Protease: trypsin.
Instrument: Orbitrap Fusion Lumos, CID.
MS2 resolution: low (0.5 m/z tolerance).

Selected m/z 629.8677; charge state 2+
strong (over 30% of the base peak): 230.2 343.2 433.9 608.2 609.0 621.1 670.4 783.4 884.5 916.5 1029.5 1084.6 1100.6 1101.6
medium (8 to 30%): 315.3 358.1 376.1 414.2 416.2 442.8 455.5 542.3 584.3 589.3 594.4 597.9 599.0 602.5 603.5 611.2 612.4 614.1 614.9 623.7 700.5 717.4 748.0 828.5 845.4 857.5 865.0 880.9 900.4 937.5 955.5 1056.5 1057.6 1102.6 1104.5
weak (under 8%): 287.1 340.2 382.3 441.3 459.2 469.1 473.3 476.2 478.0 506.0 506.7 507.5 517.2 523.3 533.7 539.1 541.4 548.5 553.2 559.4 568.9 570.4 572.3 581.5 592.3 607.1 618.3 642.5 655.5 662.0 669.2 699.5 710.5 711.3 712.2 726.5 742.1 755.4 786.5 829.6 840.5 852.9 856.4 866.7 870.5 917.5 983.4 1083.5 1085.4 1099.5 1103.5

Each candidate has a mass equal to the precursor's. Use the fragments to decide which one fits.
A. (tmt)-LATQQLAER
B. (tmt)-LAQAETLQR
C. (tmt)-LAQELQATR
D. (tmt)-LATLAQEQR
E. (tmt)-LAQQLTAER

Which one? E, (tmt)-LAQQLTAER. Per candidate, the matched b and y ions number 8 for A, 11 for B, 9 for C, 7 for D and 14 for E.

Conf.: 99%
Matched peaks:
ion	m/z
y2-NH3	287.1
a1	315.3
b1	343.2
y3-NH3	358.1
b2	414.2
y4	476.2
b3	542.3
y5-NH3	572.3
y5	589.3
precursor-H2O 2+	621.1
b4	670.4
y6	717.4
b5	783.4
y7	845.4
b6	884.5
y8	916.5
y8 M+1	917.5
b7-H2O	937.5
b7	955.5
b8	1084.6
b8 M+1	1085.4